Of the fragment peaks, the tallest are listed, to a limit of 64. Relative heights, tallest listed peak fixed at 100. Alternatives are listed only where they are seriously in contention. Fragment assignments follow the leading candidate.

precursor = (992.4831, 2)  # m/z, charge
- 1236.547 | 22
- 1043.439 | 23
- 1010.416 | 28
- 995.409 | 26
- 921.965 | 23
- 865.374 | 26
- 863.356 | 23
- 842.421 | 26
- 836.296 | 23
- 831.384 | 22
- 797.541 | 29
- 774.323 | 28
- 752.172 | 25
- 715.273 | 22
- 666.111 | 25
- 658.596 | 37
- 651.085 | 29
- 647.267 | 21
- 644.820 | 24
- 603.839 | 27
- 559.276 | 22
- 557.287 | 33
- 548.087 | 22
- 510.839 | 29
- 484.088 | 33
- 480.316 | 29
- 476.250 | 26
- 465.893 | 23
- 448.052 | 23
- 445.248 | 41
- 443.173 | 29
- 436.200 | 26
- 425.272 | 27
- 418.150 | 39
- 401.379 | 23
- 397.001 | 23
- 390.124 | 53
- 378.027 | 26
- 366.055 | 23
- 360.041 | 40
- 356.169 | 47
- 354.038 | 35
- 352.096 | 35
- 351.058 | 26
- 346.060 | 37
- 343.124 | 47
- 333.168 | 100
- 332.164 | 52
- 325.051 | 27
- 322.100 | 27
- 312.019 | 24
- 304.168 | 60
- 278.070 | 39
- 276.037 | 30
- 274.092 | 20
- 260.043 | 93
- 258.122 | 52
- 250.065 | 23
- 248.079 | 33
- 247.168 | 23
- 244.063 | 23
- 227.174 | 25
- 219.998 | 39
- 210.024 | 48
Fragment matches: 865.37: y8, 332.16: b3, 445.25: b4, 480.32: b5-CH4SO, 304.17: a3
First choice: M[+15.9949]AILVPDYTVTATDDQSK
ID confidence: possible, 60%
Alternatives: none of these (possible, 40%)

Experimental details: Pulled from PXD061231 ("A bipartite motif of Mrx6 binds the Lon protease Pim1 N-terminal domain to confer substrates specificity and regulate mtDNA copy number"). The sample was prepared from Saccharomyces cerevisiae. Peptides were generated by digestion with trypsin. Spectrometer: impact II. The software merged each recognised isotope cluster into one peak at charge 1.